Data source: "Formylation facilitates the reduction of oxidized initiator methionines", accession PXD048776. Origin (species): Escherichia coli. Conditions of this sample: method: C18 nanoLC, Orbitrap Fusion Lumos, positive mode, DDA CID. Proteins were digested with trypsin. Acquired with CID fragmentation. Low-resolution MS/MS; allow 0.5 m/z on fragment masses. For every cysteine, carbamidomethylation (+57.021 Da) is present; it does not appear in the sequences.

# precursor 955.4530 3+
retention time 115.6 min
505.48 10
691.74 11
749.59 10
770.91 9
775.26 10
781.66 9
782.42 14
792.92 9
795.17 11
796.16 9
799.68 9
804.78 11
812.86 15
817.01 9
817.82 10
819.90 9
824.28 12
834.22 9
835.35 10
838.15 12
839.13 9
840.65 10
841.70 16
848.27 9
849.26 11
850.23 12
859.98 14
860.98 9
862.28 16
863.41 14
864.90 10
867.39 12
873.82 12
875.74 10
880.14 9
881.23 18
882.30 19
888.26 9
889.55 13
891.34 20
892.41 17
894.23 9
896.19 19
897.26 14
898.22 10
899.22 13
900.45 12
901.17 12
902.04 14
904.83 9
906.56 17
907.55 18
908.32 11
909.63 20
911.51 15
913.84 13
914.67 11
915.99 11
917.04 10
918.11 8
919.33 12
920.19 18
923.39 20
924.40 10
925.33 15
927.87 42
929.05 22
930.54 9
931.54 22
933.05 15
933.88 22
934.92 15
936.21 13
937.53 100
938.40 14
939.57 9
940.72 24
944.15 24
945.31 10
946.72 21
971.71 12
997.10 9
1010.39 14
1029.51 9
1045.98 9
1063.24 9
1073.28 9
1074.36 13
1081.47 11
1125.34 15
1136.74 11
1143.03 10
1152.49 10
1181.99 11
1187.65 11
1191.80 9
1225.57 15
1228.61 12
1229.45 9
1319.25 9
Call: IQQLAEVEVAFTADYIDYM[Oxidation]AEW[Oxidation]AR
Probability correct: 0.30
Other possibilities: other 0.70
Observed mass: 2863.337 Da
Peak labels:
782.42  b7
911.51  b8
927.87  y15^2
1081.47  b10
1191.80  y20^2
1228.61  b11
1229.45  b11 iso1